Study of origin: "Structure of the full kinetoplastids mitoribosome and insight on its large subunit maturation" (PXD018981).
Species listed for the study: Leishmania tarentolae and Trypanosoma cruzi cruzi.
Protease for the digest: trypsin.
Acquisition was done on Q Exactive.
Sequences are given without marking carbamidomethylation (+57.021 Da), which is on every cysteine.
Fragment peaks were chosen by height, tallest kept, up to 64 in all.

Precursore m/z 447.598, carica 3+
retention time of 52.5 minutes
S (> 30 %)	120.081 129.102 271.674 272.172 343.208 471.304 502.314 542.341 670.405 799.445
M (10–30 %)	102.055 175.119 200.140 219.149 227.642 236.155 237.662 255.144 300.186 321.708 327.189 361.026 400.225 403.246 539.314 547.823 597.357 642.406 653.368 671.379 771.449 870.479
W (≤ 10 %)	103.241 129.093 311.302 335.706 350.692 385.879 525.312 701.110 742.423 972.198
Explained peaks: 175.119 [y1 +R]; 272.172 [y2 +P]; 343.208 [y3 +A]; 471.304 [y4 +K]; 236.155 [y4^2]; 542.341 [y5 +A]; 271.674 [y5^2]; 671.379 [y6 +E]; 742.423 [y7 +A]; 547.823 [y10^2 +RVP]; 597.357 [y11^2 +V]; 403.246 [b3 +FVR]; 502.314 [b4 +V]; 300.186 [b5^2 +P]; 670.405 [b6 +A]; 335.706 [b6^2]; 799.445 [b7 +E]; 400.225 [b7^2]; 870.479 [b8 +A]; 255.144 [y2-17]; 227.642 [y4-17^2]; 525.312 [y5-17]; 539.314 [y10-17^2]; 653.368 [b6-17]; 327.189 [b6-17^2]; 219.149 [a2]; 642.406 [a6]; 771.449 [a7]; 200.140 [internal AK]; 102.055 [immonium E]; 120.081 [immonium F]
Call: FVRVPAEAKAPR
Match probability: 99%
Runners-up: n/a
Modified residues: none
Molecular formula: C61H101N19O15
Intensity explained: 83%
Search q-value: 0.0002
Precursor neutral mass: 1339.772 Da
Order taken from the database: none